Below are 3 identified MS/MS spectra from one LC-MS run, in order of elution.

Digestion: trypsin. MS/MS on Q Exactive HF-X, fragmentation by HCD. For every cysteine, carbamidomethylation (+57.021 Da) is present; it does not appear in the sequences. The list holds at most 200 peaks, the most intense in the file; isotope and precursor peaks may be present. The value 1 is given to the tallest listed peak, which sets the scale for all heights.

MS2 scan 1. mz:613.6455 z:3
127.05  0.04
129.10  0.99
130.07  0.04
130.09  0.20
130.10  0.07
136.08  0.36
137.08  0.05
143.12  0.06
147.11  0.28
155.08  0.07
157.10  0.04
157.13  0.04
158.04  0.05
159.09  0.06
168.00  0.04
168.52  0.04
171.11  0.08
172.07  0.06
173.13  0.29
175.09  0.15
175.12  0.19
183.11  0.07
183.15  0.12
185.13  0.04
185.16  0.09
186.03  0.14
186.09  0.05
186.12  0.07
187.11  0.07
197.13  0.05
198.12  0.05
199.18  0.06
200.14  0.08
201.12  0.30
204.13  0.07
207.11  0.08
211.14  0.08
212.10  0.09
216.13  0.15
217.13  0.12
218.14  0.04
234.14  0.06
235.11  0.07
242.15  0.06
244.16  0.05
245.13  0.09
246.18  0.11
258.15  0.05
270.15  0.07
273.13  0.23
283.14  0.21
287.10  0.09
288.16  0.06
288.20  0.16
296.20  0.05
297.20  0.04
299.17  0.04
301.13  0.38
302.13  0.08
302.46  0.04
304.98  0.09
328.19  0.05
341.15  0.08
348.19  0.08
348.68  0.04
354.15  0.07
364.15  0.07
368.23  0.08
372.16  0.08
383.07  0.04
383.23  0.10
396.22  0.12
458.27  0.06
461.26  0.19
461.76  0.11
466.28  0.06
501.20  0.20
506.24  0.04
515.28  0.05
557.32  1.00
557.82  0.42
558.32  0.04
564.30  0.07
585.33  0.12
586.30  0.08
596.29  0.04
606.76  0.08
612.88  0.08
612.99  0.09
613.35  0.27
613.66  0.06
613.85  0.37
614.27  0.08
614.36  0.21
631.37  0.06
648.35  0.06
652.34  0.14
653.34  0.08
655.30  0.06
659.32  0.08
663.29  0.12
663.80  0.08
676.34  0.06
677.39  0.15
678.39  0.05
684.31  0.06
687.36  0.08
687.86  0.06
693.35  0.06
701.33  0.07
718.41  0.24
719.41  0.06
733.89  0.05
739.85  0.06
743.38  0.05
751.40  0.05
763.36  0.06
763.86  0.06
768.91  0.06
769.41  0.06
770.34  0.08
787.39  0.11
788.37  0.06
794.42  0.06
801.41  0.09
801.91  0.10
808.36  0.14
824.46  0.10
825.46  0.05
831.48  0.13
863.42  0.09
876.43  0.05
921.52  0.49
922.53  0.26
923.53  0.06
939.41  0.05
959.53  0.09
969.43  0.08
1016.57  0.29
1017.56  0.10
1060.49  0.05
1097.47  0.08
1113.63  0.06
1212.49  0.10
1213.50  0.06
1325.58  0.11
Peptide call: ISLSILDQSDDGEYKR (99%)
PTMs: none
Assigned peaks: Imm-Y at 136.08, Imm-Y 13C at 137.08, a2 at 173.13, y1 at 175.12, b2-H2O at 183.11, b2 at 201.12, b3-H2O at 296.20, b4-H2O at 383.23, y3 at 466.28, y10(2+) at 606.76, y5 at 652.34, y5 13C at 653.34, y11(2+) at 663.29, y13(2+) at 763.36, y13(2+) 13C at 763.86, y15(2+) at 863.42, y8 at 969.43, y9 at 1097.47, y11 at 1325.58

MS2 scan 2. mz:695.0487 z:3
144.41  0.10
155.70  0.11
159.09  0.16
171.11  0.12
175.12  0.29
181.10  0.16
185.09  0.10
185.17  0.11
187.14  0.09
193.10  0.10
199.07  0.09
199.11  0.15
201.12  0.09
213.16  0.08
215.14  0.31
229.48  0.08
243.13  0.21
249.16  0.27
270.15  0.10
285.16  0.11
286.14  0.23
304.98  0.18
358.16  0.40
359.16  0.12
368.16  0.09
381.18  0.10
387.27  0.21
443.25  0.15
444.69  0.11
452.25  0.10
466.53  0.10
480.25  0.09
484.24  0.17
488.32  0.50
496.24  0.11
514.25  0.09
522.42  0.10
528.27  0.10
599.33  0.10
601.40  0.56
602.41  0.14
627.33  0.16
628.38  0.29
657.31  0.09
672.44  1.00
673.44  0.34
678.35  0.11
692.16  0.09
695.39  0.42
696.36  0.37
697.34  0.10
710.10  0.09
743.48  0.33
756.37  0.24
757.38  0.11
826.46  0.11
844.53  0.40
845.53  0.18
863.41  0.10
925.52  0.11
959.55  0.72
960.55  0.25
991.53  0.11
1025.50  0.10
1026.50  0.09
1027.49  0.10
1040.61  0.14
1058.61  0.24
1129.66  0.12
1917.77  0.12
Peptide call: LEDLGVEPTAVDTAAITVLR (99%)
PTMs: none
Assigned peaks: int. LG at 171.11, y1 at 175.12, int. PT-H2O at 181.10, int. VL-CO at 185.17, int. PT at 199.11, int. TV at 201.12, int. VL at 213.16, a2 at 215.14, b2 at 243.13, int. PTA at 270.15, int. DLG at 286.14, b3 at 358.16, y3 at 387.27, int. PTAVD at 484.24, y4 at 488.32, b5 at 528.27, a6 at 599.33, y5 at 601.40, y5 13C at 602.41, b6 at 627.33, y6 at 672.44, y6 13C at 673.44, y7 at 743.48, b7 at 756.37, y8 at 844.53, y8 13C at 845.53, y9 at 959.55, y9 13C at 960.55, b10 at 1025.50, b10 13C at 1026.50, y10-H2O at 1040.61, y10 at 1058.61, y11 at 1129.66

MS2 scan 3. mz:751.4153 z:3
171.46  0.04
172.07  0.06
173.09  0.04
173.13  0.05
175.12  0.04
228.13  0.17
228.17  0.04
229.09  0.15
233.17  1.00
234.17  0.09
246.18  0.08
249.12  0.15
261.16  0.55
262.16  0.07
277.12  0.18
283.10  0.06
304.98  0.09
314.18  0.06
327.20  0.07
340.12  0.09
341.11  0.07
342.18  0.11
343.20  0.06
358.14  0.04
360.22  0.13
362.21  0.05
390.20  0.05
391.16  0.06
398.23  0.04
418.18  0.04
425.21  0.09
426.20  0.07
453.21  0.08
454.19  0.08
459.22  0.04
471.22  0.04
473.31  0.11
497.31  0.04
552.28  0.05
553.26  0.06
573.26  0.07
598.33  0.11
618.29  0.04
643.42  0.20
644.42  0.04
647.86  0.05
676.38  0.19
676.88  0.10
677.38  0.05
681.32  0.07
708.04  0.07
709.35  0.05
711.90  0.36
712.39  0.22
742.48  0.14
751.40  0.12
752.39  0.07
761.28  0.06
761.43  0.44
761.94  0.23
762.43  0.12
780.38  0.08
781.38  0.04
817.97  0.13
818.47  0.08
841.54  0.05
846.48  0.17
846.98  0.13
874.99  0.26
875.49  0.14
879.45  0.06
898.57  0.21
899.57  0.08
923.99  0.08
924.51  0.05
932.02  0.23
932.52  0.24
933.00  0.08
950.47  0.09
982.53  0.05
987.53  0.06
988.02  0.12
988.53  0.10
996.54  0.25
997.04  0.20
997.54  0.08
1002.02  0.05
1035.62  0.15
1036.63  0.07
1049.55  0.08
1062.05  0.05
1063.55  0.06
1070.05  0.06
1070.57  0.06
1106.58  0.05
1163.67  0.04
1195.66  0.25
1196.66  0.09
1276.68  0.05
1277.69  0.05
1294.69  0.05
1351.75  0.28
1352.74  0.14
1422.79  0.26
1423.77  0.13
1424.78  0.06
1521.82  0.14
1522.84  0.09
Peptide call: IFENGGIVAAVCHGVVGLVNVK (90%)
PTMs: only the fixed ones
Assigned peaks: int. NG at 172.07, int. GGI at 228.13, y2-H2O at 228.17, int. NGG at 229.09, a2 at 233.17, a2 13C at 234.17, y2 at 246.18, int. FE-CO at 249.12, b2 at 261.16, b2 13C at 262.16, int. FE at 277.12, int. LVN at 327.20, int. NGGI at 342.18, y3-NH3 at 343.20, int. ENGG at 358.14, y3 at 360.22, a3 at 362.21, b3 at 390.20, int. FEN at 391.16, int. VCHG at 454.19, b6 at 618.29, y13(2+) at 676.38, y13(2+) 13C at 676.88, y13(2+) 13C2 at 677.38, y14(2+) at 711.90, y15(2+) at 761.43, y15(2+) 13C at 761.94, y16(2+) at 817.97, y16(2+) 13C at 818.47, y17(2+) at 846.48, y17(2+) 13C at 846.98, y18(2+) at 874.99, y18(2+) 13C at 875.49, y19(2+) at 932.02, y19(2+) 13C at 932.52, y20-H2O(2+) at 987.53, y20-NH3(2+) at 988.02, y20-NH3(2+) 13C at 988.53, y20(2+) at 996.54, y20(2+) 13C at 997.04, y20(2+) 13C2 at 997.54, y13 at 1351.75, y14 at 1422.79